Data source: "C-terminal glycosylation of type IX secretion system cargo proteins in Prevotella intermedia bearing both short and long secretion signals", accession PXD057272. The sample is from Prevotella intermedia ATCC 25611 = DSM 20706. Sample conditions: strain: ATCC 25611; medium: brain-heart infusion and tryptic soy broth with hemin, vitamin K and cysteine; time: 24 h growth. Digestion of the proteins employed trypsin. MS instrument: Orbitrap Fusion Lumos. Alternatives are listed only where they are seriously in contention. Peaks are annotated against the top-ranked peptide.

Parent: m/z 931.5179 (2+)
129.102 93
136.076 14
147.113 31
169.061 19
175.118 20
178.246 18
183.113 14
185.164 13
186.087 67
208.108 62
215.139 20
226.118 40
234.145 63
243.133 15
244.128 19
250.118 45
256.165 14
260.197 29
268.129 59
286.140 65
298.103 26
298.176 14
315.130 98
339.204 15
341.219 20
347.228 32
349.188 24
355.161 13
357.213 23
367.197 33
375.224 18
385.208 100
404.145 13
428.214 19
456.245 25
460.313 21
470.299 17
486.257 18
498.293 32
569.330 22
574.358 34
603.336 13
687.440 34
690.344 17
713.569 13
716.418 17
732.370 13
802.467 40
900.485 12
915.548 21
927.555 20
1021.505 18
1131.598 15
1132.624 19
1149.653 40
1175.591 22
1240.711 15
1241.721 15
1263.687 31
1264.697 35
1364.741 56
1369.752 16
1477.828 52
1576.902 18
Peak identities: 129.102 = y1-H2O, 147.113 = y1, 215.139 = internal-LT, 234.145 = y2, 268.129 = b2-H2O, 286.140 = b2, 341.219 = internal-LNL, 347.228 = y3, 357.213 = a3, 367.197 = b3-H2O, 385.208 = b3, 456.245 = internal-LDLN, 460.313 = y4, 470.299 = a4, 498.293 = b4, 574.358 = y5, 687.440 = y6, 802.467 = y7, 915.548 = y8, 1132.624 = y10-NH3, 1149.653 = y10, 1175.591 = b10, 1263.687 = y11, 1264.697 = y11 13C, 1364.741 = y12, 1477.828 = y13, 1576.902 = y14
Assignment: [+42.0106]-DKVLTNSFLDLNLISK 80%; alternatively DK[+42.0106]VLTNSFLDLNLISK 5%